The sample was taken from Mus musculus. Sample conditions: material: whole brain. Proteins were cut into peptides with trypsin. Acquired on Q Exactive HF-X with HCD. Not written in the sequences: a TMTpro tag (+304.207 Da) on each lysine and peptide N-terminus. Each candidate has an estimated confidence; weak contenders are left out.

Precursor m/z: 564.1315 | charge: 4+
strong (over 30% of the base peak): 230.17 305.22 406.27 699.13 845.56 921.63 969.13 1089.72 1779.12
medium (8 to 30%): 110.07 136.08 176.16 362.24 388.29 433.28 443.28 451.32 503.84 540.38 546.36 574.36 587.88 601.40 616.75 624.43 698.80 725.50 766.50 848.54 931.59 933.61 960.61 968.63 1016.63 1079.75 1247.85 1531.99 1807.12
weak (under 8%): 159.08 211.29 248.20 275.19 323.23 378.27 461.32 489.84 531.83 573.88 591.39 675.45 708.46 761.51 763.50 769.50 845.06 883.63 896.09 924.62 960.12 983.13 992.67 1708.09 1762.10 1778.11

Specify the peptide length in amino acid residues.
It contains 10 residues.

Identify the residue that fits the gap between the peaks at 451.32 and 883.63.
Gap 432.31: lysine (K) with a TMTpro tag, residue mass 432.30.

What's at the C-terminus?
K, that is, lysine.

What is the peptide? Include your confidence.
TPAKPAPVKK - 0.99

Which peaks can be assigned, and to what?
b(1) 406.27; tag ion 305.22; y(6)++ 624.43; y(1) 451.32; b(4)++ 503.84; y(4)++ 540.38; y(6) 1247.85; internal-PAK 601.40; b(6)++ 587.88; y(4) 1079.75; y(9)+++ 616.75; a(3) 546.36; b(3) 574.36; a(1) 378.27; internal-PAKPA 769.50; y(9)++ 924.62; y(2) 883.63